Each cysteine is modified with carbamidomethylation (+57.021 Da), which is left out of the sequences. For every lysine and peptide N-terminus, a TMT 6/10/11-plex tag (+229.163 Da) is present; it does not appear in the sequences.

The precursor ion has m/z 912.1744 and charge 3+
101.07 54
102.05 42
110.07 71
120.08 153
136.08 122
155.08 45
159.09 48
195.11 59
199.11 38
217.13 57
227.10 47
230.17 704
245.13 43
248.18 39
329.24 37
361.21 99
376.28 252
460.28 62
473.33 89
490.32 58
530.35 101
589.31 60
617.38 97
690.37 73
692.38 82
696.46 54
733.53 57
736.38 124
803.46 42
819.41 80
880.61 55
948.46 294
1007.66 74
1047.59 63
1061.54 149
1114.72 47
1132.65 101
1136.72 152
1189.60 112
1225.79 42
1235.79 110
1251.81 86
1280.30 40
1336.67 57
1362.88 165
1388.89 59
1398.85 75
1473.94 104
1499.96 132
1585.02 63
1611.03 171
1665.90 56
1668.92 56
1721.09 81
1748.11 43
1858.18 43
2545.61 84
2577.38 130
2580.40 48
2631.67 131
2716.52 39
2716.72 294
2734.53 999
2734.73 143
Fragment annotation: 376.28: y1+, 733.53: y2+, 880.61: y3+, 1136.72: y5+, 1235.79: y6+, 1398.85: y7+, 361.21: b1+, 460.28: b2+, 690.37: b4+, 819.41: b5+, 948.46: b6+, 1061.54: b7+, 1189.60: b8+, 1336.67: b9+, 101.07: imm(Q), 102.05: imm(E), 120.08: imm(F), 136.08: imm(Y), 230.17: cleaved tag
Candidates:
  MVTEEEIQFYVQQFKK, 0.99
Formula: C118[13C]12H203N24[15N]3O34S
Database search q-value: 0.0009
Measured neutral mass: 2733.501 Da

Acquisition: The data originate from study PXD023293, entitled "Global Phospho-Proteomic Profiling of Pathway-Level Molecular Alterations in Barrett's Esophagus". Organism(s): Homo sapiens. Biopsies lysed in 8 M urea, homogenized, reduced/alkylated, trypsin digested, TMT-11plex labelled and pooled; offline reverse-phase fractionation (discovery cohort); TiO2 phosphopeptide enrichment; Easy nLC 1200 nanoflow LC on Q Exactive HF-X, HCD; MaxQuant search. The sample was digested using trypsin. Analysis was carried out on Q Exactive HF-X. Charge deconvolution was applied to those fragments whose charge was readable.